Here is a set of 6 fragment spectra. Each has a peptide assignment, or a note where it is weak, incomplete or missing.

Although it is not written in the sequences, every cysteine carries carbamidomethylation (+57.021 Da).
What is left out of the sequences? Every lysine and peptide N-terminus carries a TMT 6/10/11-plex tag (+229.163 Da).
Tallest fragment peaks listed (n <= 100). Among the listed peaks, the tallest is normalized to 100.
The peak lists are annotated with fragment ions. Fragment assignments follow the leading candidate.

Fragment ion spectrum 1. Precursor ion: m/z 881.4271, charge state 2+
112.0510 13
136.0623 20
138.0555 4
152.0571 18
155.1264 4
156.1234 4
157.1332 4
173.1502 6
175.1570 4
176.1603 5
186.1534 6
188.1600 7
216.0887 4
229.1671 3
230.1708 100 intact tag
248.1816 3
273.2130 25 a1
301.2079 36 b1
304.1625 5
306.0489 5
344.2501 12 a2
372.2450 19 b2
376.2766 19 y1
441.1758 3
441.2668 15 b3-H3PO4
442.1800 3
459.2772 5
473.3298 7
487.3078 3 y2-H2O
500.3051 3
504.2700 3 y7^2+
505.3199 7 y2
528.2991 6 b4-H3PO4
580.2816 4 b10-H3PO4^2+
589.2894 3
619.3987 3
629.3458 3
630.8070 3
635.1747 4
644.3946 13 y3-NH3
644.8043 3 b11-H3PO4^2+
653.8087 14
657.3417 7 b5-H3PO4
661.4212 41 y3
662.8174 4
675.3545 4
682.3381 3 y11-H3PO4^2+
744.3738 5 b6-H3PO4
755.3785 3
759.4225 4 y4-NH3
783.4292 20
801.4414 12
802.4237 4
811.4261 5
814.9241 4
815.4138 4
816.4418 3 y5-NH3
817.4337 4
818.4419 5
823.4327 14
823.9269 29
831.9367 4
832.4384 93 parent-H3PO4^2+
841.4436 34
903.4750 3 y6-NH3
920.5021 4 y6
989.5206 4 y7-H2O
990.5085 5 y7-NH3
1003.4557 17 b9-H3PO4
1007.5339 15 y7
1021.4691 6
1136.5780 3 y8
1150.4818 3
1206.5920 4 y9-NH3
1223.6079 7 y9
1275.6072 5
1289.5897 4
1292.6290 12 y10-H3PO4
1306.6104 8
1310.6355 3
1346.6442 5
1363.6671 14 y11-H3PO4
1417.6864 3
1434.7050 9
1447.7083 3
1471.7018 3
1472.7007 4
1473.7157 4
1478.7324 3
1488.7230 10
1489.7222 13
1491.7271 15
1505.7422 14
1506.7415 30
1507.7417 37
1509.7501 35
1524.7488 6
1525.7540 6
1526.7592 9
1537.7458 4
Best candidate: AAS[Phospho]SESSGDREK
Confidence in the match: fairly high
Alternative assignments: AASS[Phospho]ESSGDREK (very low)
Error: +2.8 ppm | Bond coverage: 9 of 11 | Residues whose order the peaks leave open: S7-D9

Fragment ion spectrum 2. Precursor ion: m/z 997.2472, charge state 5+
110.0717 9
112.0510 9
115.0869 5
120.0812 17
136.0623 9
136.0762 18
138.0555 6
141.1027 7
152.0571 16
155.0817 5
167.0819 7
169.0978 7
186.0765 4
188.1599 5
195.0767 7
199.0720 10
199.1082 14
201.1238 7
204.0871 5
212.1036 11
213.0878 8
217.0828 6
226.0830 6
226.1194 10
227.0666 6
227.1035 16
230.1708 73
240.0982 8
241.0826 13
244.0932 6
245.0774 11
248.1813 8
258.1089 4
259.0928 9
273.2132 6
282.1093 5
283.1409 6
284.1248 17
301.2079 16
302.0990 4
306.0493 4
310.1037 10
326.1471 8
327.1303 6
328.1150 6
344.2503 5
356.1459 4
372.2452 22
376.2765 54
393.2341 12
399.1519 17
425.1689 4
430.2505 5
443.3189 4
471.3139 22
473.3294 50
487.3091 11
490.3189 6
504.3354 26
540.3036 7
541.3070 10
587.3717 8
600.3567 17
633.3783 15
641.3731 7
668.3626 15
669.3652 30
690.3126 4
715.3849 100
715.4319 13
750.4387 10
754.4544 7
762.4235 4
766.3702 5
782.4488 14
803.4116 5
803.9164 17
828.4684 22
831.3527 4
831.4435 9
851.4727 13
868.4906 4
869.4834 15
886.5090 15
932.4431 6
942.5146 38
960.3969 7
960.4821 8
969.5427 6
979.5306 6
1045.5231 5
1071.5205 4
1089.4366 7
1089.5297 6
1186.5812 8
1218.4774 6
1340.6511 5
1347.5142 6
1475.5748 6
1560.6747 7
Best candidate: unassigned

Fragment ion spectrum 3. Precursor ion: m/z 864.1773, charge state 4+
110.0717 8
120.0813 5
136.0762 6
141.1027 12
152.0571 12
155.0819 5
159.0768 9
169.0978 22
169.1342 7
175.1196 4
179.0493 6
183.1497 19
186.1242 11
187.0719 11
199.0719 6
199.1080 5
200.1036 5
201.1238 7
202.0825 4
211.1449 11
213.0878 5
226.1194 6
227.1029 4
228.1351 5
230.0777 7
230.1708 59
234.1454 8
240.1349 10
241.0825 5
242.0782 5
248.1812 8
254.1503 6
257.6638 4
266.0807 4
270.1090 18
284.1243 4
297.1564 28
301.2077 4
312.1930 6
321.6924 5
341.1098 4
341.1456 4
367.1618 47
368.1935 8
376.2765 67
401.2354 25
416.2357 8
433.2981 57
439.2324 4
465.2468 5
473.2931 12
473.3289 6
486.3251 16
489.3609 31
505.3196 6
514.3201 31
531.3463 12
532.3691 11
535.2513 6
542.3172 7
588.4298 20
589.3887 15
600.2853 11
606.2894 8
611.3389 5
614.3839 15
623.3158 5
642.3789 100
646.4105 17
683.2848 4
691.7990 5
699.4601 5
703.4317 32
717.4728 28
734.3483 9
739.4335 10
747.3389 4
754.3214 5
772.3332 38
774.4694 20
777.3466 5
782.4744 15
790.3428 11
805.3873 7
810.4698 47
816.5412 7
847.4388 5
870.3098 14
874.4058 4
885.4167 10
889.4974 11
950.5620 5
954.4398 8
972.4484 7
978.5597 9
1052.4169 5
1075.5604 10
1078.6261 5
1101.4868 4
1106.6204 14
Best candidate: no confident match

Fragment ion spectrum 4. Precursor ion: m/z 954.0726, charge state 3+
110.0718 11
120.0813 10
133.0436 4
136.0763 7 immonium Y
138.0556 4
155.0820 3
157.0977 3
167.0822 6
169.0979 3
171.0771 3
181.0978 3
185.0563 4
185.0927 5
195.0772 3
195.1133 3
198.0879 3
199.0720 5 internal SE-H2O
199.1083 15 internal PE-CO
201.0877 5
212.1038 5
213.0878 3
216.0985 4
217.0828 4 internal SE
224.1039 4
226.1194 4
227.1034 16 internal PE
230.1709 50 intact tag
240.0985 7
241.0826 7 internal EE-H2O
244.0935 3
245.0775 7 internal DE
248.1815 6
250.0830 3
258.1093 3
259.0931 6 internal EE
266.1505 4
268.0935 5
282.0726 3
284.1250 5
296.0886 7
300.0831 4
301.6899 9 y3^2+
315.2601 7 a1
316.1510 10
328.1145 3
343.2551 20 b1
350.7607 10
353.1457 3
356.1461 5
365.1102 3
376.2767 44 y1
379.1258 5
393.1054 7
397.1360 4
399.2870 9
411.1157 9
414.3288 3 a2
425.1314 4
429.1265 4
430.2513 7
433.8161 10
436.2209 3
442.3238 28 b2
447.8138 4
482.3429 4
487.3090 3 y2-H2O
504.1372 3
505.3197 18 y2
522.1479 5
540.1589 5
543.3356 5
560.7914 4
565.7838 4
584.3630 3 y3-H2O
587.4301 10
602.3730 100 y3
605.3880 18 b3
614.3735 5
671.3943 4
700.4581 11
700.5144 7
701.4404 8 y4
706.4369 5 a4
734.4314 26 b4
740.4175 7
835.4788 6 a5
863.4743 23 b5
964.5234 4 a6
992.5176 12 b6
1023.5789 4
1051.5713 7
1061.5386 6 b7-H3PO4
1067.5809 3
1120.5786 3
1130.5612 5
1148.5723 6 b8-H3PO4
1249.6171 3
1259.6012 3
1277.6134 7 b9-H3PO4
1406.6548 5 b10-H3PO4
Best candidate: LVYEEES[Phospho]SEEES[Phospho]DDEVPEK
Confidence in the match: medium
Alternative assignments: LVYEEESS[Phospho]EEES[Phospho]DDEVPEK (very low)

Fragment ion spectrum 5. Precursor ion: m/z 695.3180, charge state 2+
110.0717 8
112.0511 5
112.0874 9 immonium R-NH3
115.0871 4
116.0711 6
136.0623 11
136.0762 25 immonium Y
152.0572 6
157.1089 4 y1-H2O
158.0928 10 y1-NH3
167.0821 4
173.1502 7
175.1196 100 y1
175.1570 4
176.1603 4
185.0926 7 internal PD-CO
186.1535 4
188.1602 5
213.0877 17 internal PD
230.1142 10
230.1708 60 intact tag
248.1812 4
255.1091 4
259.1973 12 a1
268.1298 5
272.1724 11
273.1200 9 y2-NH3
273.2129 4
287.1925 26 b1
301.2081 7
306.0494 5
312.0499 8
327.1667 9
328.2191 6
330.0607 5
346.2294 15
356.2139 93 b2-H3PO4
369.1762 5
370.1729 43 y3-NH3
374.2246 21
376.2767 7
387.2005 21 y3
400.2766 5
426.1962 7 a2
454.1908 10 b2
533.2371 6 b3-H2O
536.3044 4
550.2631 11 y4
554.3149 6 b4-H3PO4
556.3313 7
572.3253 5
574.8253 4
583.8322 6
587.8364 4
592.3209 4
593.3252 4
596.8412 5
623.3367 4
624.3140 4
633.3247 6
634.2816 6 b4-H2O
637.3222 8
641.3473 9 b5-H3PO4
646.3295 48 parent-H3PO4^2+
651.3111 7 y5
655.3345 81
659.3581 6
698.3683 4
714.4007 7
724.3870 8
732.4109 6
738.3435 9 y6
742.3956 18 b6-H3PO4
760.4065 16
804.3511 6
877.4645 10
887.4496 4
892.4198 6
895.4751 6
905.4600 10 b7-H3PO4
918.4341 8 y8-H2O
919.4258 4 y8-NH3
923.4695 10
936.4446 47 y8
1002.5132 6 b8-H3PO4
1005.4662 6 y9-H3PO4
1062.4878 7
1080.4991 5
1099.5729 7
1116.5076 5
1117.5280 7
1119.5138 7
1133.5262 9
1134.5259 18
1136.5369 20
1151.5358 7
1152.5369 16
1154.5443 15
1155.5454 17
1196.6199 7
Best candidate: GS[Phospho]PTSTYPDR
Confidence in the match: fairly high
Alternative assignments: none
Error: +2.8 ppm | Bond coverage: 7 of 9 | Residues whose order the peaks leave open: P3-T4, P8-D9

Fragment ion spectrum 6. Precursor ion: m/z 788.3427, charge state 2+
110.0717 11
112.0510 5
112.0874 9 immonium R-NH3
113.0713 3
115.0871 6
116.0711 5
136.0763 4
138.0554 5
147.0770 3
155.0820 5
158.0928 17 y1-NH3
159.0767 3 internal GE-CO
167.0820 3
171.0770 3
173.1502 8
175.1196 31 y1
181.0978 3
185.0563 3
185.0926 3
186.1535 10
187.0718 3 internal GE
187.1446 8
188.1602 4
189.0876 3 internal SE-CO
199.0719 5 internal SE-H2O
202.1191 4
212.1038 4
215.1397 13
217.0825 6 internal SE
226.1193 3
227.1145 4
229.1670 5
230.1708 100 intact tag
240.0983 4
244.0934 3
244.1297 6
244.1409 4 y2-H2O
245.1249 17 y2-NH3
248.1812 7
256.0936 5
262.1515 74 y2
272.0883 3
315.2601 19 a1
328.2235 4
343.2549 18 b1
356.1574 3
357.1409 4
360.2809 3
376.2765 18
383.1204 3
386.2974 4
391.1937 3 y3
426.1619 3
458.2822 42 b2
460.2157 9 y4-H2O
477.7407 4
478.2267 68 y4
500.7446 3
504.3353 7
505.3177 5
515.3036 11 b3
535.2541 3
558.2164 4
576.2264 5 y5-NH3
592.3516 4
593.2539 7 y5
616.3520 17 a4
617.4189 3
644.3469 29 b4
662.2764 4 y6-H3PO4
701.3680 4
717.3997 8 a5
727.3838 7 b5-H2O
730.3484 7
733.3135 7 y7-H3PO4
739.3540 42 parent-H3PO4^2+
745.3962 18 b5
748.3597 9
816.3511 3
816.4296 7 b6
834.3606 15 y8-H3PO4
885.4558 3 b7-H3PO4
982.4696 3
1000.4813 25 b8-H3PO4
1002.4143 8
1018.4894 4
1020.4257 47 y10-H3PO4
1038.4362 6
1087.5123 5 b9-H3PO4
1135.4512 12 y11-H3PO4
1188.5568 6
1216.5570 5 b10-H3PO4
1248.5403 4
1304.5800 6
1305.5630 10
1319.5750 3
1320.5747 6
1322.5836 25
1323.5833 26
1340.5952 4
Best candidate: LDGETAS[Phospho]DSESR
Confidence in the match: high
Alternative assignments: none
Error: +2.8 ppm | Bond coverage: 11 of 11 | Residues whose order the peaks leave open: none

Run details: The sample material stems from Mus musculus. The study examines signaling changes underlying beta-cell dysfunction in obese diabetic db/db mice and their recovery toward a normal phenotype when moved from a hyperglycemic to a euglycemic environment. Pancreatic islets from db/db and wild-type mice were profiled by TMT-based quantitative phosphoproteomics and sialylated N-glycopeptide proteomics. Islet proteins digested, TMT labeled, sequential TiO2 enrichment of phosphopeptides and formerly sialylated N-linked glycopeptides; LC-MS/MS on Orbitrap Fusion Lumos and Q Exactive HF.